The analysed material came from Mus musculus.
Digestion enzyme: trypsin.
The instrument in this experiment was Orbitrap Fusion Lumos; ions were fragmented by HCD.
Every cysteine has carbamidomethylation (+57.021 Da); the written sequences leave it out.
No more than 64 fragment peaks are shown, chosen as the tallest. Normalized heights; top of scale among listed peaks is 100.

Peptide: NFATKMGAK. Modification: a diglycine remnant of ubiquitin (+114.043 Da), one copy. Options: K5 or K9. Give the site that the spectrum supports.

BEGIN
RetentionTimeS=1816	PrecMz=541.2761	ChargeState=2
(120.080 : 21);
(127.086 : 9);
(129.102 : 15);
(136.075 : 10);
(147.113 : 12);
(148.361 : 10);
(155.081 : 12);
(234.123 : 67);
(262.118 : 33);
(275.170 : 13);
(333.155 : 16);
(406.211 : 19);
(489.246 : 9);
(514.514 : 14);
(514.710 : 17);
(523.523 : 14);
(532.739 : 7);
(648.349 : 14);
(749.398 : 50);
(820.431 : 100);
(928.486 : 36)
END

It is on K5, making the peptide NFATK(+114.04)MGAK. Modification at K5 explains y1 at 147.113, y3 at 275.170 and y4 at 406.211; modification at K9 does not.

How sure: very high, 99%
Peak labels:
- 120.080: immonium F
- 129.102: y1-H2O
- 147.113: y1
- 234.123: a2
- 262.118: b2
- 275.170: y3
- 333.155: b3
- 406.211: y4
- 648.349: y5
- 749.398: y6
- 820.431: y7